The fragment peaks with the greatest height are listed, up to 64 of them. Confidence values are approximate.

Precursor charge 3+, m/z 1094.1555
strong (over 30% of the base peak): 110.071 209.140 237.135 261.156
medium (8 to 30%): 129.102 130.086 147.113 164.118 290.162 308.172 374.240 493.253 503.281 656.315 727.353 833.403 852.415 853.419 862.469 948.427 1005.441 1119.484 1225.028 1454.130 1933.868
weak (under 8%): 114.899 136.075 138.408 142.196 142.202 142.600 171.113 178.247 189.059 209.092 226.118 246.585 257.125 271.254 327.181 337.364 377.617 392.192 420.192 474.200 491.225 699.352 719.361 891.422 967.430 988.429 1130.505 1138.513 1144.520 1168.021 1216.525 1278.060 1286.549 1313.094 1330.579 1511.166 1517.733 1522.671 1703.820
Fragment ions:
- 147.113: y1 +K
- 261.156: y2 +N
- 374.240: y3 +I
- 503.281: y4 +E
- 719.361: y6 +SE
- 833.403: y7 +N
- 948.427: y8 +D
- 1703.820: y15
- 852.415: y15++
- 1933.868: y17 +DD
- 1138.513: y20++ +NLD
- 1313.094: y23++ +AYD
- 1522.671: y27++
- 237.135: b2 +HV
- 308.172: b3 +A
- 493.253: b5 +GQ
- 656.315: b6 +Y
- 727.353: b7 +A
- 1005.441: b9 +YD
- 1119.484: b10 +N
- 1454.130: b26++
- 129.102: y1-H2O
- 130.086: y1-NH3
- 290.162: b3-H2O
- 1330.579: b12-NH3
- 209.140: a2
- 171.113: VA internal
- 257.125: AGQ internal
- 110.071: imm H
- 136.075: imm Y
Ranked matches:
  HVAGQYAYDNLDDDGEAQTLRDNSEEINK (firm, 99%)
Mods: none
Calculated monoisotopic mass: 3279.4552 Da
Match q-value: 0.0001

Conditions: Sample source (organism): Prevotella intermedia ATCC 25611 = DSM 20706. Conditions of this sample: strain: ATCC 25611. The sample was digested using trypsin. Source instrument: Orbitrap Fusion Lumos.